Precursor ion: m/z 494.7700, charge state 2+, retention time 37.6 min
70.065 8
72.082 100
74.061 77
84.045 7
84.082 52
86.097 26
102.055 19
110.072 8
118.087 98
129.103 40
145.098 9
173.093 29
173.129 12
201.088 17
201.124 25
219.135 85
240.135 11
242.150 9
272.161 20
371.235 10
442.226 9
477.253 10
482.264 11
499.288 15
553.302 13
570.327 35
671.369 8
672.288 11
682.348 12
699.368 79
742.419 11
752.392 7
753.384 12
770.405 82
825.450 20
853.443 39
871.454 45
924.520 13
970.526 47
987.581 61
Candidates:
* KELQAEATV - 99%
Formula: C42H73N11O16; Monoisotopic mass: 987.5237 Da; Explained intensity: 78%; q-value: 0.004; Neutral mass: 987.525 Da; Residues whose order the peaks leave open: K1-Q4
Peak identities:
  72.082 Imm-V
  74.061 Imm-T
  84.045 Imm-E-H2O
  84.082 Imm-K-NH3
  86.097 Imm-L/I
  102.055 Imm-E
  118.087 y1
  145.098 internal-AT-CO
  173.093 internal-AT
  201.088 internal-AE
  201.124 y2-H2O
  219.135 y2
  240.135 b2-H2O
  242.150 internal-LQ
  272.161 y3-H2O
  482.264 b4-NH3
  499.288 b4
  553.302 b5-NH3
  570.327 b5
  682.348 b6-NH3
  699.368 b6
  752.392 b7-H2O
  753.384 b7-NH3
  770.405 b7
  853.443 b8-H2O
  871.454 b8

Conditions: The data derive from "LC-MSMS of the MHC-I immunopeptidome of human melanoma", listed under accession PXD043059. Sample origin: Homo sapiens. Sample details: extract: MHC class I immunoprecipitated peptides. The peptides were measured without protease digestion. The data come from orbitrap.